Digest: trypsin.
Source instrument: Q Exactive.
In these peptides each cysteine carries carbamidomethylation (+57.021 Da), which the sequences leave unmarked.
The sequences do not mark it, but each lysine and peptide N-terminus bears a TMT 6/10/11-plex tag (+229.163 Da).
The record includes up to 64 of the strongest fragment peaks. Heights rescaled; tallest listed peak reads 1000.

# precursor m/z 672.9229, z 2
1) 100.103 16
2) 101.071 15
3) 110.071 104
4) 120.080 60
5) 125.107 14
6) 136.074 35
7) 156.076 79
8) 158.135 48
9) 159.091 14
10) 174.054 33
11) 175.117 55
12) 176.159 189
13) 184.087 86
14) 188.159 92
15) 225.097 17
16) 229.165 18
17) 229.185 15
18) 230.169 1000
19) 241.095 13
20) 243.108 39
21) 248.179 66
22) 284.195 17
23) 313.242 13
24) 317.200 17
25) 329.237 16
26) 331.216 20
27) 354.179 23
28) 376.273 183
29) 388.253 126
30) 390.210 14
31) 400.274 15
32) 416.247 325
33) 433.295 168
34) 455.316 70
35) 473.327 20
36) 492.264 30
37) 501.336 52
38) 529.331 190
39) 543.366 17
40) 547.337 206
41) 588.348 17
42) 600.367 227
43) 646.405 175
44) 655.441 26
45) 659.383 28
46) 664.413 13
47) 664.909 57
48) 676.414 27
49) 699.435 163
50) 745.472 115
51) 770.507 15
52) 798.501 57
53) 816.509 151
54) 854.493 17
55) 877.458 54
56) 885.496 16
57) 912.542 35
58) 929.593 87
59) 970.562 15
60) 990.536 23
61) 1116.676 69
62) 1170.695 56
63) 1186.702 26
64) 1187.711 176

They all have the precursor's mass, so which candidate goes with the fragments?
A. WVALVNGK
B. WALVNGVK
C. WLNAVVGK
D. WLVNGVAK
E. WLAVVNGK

E = WLAVVNGK. Counting the matched b and y ions gives 9 for A, 7 for B, 7 for C, 5 for D and 13 for E.

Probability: 0.99
Ion assignments: 230.169 = cleaved tag | 416.247 = b1 | 600.367 = b3 | 547.337 = y3 | 529.331 = b2 | 376.273 = y1 | 646.405 = y4 | 433.295 = y2 | 699.435 = b4 | 816.509 = y6 | 388.253 = a1 | 745.472 = y5 | 929.593 = y7 | 798.501 = b5 | 501.336 = a2 | 912.542 = b6 | 284.195 = internal LAV | 770.507 = a5 | 159.091 = Imm-W | 664.413 = precursor-17^2